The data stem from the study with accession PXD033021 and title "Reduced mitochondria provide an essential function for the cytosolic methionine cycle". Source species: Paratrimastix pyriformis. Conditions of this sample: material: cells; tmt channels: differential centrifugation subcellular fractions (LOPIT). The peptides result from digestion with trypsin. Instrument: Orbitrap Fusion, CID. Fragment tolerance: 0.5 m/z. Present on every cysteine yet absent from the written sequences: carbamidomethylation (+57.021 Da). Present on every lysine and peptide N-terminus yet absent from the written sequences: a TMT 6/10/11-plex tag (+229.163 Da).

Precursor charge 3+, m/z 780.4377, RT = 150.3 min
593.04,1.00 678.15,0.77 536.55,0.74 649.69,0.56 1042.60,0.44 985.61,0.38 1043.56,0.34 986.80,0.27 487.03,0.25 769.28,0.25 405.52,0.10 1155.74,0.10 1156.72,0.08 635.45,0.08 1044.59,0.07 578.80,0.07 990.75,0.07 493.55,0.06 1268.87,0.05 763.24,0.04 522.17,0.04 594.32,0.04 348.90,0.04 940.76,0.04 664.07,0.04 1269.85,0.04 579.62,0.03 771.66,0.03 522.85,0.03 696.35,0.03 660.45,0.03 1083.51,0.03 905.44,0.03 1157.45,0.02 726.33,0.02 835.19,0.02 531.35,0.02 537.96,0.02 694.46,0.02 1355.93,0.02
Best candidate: EVTHLYVLLGPLDEAVWR
Match confidence: 99%
Modified residues: only the fixed ones
Mass error: +1.1 ppm
Cleavages seen: 11 of 17
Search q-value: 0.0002
Order not fixed by the main ion series: E1-H4, P11-D13, V16-W17
Fragment matches:
593.04,1.00[b8(2+)] 678.15,0.77[b10(2+)] 536.55,0.74[b7(2+)] 649.69,0.56[b9(2+)] 1042.60,0.44[y9] 985.61,0.38[y8] 1043.56,0.34[y9 iso1] 986.80,0.27[y8 iso1] 487.03,0.25[b6(2+)] 769.28,0.25[?] 405.52,0.10[b5(2+)] 1155.74,0.10[y10] 1156.72,0.08[y10 iso1] 635.45,0.08[?] 1044.59,0.07[?] 578.80,0.07[?] 990.75,0.07[?] 493.55,0.06[y8(2+)] 1268.87,0.05[y11] 763.24,0.04[?] 522.17,0.04[y9(2+)] 594.32,0.04[?] 348.90,0.04[b4(2+)] 940.76,0.04[b15(2+)] 664.07,0.04[?] 1269.85,0.04[y11 iso1] 579.62,0.03[?] 771.66,0.03[?] 522.85,0.03[?] 696.35,0.03[b4] 660.45,0.03[y5] 1083.51,0.03[b17(2+)] 905.44,0.03[b14(2+)] 1157.45,0.02[?] 726.33,0.02[?] 835.19,0.02[?] 531.35,0.02[?] 537.96,0.02[?] 694.46,0.02[?] 1355.93,0.02[?]